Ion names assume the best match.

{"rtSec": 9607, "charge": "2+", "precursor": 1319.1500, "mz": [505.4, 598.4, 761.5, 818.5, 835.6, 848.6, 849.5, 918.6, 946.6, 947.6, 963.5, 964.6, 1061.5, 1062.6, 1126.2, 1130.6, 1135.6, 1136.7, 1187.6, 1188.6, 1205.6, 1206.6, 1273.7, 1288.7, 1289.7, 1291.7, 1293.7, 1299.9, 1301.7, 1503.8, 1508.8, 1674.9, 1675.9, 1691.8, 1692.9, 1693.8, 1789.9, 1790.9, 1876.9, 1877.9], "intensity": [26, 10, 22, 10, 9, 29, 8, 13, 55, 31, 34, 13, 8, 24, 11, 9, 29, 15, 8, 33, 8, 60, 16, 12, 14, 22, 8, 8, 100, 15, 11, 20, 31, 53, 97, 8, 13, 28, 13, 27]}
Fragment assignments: y2 +EK(+229.16) at 505.4 | y5 +EVD at 848.6 | y6 +D at 963.5 | y8 +GD at 1135.6 | y12 at 1691.8 | y14 +GQ at 1876.9 | b4 at 598.4 | b5 +Y at 761.5 | b6 +G at 818.5 | b7 +Q at 946.6 | b9 +PS at 1130.6 | b13 at 1674.9 | b14 +D at 1789.9 | y7-NH3 at 1061.5 | b10-NH3 at 1299.9 | a7 at 918.6 | y5 13C at 849.5 | b7 13C at 947.6 | y6 13C at 964.6 | y8 13C at 1136.7
Possible sequences:
* (+229.16)-GTPLYGQPSWWGDDEVDEK(+229.16): 99%
PTMs: a TMT 6/10/11-plex tag on the N-terminus and a TMT 6/10/11-plex tag on K19 | Molecular formula: C114[13C]8H175N25[15N]2O38 | Theoretical neutral mass: 2636.2800 Da | Error: +2.0 ppm | Bond coverage: 9 of 18 | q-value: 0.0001 | Species: Homo sapiens | Measured neutral mass: 2636.285 Da

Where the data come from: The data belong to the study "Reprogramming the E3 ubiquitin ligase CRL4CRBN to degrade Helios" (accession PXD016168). Organism: Homo sapiens. Enzymatic digestion was performed using trypsin. The peptide ions were fragmented by CID; the mass spectrometer was Orbitrap Fusion Lumos. Fragments were measured at unit resolution, so match them within 0.5 m/z.